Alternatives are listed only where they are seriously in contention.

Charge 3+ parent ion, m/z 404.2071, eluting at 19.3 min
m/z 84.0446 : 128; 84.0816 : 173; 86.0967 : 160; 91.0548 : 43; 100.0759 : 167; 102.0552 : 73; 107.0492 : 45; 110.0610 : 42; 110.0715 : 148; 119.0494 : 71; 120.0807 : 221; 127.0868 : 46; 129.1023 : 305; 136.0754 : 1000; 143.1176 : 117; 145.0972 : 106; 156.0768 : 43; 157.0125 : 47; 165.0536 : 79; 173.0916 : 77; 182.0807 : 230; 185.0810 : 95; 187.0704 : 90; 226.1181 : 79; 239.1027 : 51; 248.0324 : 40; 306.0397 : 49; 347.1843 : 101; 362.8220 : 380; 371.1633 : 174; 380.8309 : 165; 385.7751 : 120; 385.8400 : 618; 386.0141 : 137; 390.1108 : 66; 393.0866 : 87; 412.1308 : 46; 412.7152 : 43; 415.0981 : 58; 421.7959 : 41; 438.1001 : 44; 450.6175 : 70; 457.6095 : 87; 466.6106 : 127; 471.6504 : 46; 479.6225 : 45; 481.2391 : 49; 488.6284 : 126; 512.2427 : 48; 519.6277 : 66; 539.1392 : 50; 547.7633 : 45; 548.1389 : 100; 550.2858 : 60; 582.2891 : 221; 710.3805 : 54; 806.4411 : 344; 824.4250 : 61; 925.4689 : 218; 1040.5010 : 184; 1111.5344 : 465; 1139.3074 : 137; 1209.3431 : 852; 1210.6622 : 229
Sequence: VADTNKTKGGGY (prob. 99%)
Modifications: none; Calculated monoisotopic mass: 1209.5990 Da; Precursor error: +0.4 ppm; Matched intensity: 32%; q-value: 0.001; Neutral mass: 1209.599 Da; Residues the ladder does not order: K8-G10
Ions assigned: {"84.0816": "K-NH3 immonium", "136.0754": "Y immonium", "143.1176": "a2+", "182.0807": "y1+", "239.1027": "y2+", "347.1843": "y7-NH3++", "412.7152": "y8++", "481.2391": "y5+", "512.2427": "y10-NH3++", "547.7633": "y11-NH3++", "582.2891": "y6+", "710.3805": "y7+", "824.4250": "y8+", "925.4689": "y9+", "1040.5010": "y10+", "1111.5344": "y11+"}

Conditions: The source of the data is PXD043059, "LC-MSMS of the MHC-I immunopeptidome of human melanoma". The sample originates from Homo sapiens. Sample details: extract: MHC class I immunoprecipitated peptides. Data were acquired on peptides that had not been treated with a protease. Instrument: orbitrap.